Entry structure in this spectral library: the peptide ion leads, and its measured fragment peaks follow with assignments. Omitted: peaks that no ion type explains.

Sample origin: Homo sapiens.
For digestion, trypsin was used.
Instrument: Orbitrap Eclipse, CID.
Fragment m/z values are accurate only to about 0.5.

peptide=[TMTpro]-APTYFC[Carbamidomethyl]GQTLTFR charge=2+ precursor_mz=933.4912
1693.1 | 1 b_12 iso1; 1692.1 | 2 b_12
1545.0 | 2 b_11; 1492.1 | 8 y_12 iso1
1491.0 | 100 y_12; 1473.0 | 3 y_12-H2O
1444.0 | 3 b_10; 1330.9 | 2 b_9
1292.9 | 7 y_10; 1229.8 | 3 b_8
1129.8 | 11 y_9; 1044.7 | 4 b_6
982.7 | 7 y_8; 884.7 | 5 b_5
822.7 | 5 y_7; 746.0 | 3 y_12²⁺
737.6 | 5 b_4; 719.6 | 1 b_4-H2O
637.5 | 2 y_5; 574.5 | 3 b_3
376.3 | 23 b_1; 348.3 | 5 a_1
305.3 | 3 y_2-NH3
Chance of being right: 0.90

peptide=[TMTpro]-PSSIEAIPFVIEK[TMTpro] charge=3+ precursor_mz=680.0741
1037.8 | 3 y_6 iso1; 1036.8 | 41 y_6
1018.7 | 2 y_6-H2O; 1003.8 | 10 b_7 iso1
1002.8 | 100 b_7; 890.7 | 2 b_6 iso1
889.7 | 21 b_6; 818.5 | 3 b_5
794.6 | 12 b_12²⁺; 792.6 | 4 y_4
730.0 | 23 b_11²⁺; 694.5 | 1 y_3 iso1
693.6 | 25 y_3; 689.5 | 2 b_4
624.0 | 9 b_9²⁺; 581.4 | 2 y_2 iso1
580.5 | 41 y_2; 562.5 | 4 y_2-H2O
550.5 | 4 b_8²⁺; 518.9 | 73 y_6²⁺
501.9 | 31 b_7²⁺; 452.5 | 1 y_1 iso1
451.4 | 35 y_1; 445.3 | 30 b_6²⁺
409.8 | 12 b_5²⁺
Chance of being right: 0.99

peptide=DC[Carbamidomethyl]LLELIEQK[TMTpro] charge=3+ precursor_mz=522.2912
858.6 | 6 b_7 iso1; 857.6 | 52 b_7
839.6 | 5 b_7-H2O; 744.5 | 55 b_6
708.6 | 22 y_3; 691.5 | 4 y_3-NH3
645.5 | 11 y_8²⁺; 632.4 | 6 b_5 iso1
631.4 | 38 b_5; 589.0 | 9 y_7²⁺
579.5 | 47 y_2; 502.4 | 18 b_4
494.0 | 41 b_8²⁺; 467.8 | 30 y_5²⁺
452.6 | 5 y_1 iso1; 451.4 | 100 y_1
411.3 | 35 y_4²⁺; 371.3 | 9 b_3-H2O
354.8 | 24 y_3²⁺; 290.3 | 23 y_2²⁺
276.1 | 6 b_2
Chance of being right: 0.99

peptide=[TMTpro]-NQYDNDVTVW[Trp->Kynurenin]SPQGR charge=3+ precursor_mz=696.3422
1353.9 | 6 b_9; 1254.9 | 5 b_8
1236.8 | 10 b_8-H2O; 1153.8 | 22 b_7
1054.6 | 22 b_6; 1033.8 | 5 y_9
939.6 | 4 b_5; 935.6 | 5 y_8 iso1
934.7 | 70 y_8; 834.8 | 11 y_7 iso1
833.6 | 35 y_7; 825.5 | 8 b_4
816.0 | 23 b_11²⁺; 807.1 | 19 b_11-H2O²⁺
735.4 | 9 y_6 iso1; 734.5 | 79 y_6
716.5 | 5 y_6-H2O; 710.5 | 16 b_3
668.4 | 100 b_9-H2O²⁺; 627.9 | 46 b_8²⁺
619.0 | 48 b_8-H2O²⁺; 577.4 | 38 b_7²⁺
574.9 | 3 y_10²⁺; 547.5 | 13 b_2
545.4 | 5 y_5 iso1; 544.4 | 64 y_5
519.4 | 11 a_2; 517.4 | 7 y_9²⁺
467.8 | 14 y_8²⁺; 457.3 | 31 y_4
419.3 | 4 b_1; 417.4 | 5 y_7²⁺
Chance of being right: 0.90